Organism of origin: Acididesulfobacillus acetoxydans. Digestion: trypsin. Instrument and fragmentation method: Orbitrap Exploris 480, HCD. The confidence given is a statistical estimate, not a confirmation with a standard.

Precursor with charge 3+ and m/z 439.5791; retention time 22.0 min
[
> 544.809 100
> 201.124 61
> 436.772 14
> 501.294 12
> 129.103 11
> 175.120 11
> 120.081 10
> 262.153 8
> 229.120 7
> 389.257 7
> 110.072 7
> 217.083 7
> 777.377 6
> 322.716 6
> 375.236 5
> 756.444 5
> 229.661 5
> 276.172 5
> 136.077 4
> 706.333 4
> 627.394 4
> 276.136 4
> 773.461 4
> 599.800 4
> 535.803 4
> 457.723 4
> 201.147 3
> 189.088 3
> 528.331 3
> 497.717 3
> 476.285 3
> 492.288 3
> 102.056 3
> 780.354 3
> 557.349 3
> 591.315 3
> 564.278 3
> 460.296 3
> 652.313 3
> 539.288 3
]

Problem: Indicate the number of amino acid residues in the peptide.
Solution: Length: 11 residues.

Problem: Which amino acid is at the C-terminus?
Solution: Residue: arginine (R).

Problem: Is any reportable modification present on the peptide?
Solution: No, none to report.

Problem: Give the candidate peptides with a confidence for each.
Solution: DLSEVEVTRLR, 99%

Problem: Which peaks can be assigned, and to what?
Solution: y1 = 175.120, y5 2+ = 322.716, y6 = 773.461, y7 2+ = 436.772, y8 2+ = 501.294, y9 2+ = 544.809, b2 = 229.120, y4-NH3 = 528.331, y5-NH3 = 627.394, y6-NH3 = 756.444, y8-H2O 2+ = 492.288, y9-H2O 2+ = 535.803, a2 = 201.124, internal-SE-CO = 189.088, internal-SE = 217.083, E immonium = 102.056
Apparently also in the isolation window: FKLPAAVNHADDTLSR/4 at m/z 439.49, with y2 = 262.153, b2 = 276.172, y3 = 375.236, b3 = 389.257, y4 = 476.285, b5 = 557.349, y5 = 591.315, y7 = 777.377